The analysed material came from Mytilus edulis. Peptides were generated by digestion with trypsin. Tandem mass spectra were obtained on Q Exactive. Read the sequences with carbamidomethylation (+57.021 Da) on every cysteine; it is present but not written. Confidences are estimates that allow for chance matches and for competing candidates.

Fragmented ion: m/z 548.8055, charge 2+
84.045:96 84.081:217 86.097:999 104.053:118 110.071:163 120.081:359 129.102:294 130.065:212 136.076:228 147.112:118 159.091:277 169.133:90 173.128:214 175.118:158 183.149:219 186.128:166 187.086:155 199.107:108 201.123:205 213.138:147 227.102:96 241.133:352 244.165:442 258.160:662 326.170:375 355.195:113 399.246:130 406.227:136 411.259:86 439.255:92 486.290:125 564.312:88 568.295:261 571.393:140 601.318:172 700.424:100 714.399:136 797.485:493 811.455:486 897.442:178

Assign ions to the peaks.
84.05 = immonium E-H2O | 84.08 = immonium K-NH3 | 86.10 = immonium L/I | 129.10 = y1-H2O | 147.11 = y1 | 159.09 = immonium W | 244.17 = y2 | 258.16 = a2 | 326.17 = PLD internal | 355.20 = y3-H2O | 406.23 = y7++ | 439.26 = PLDI internal | 486.29 = y4 | 568.30 = PLDIE internal | 601.32 = y5 | 714.40 = y6 | 811.46 = y7

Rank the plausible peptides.
WVPLDIEPK - 99%

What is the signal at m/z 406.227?
The annotation at m/z 406.227 is y7++, which stands for the last 7 residues (PLDIEPK), charge 2+.

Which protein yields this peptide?
LARP1 (MEDL_69241, A0A8S3VNA5), residues 203 to 211.

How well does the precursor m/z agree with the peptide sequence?
Calculated m/z 548.8055 implies an error of 0.0 ppm.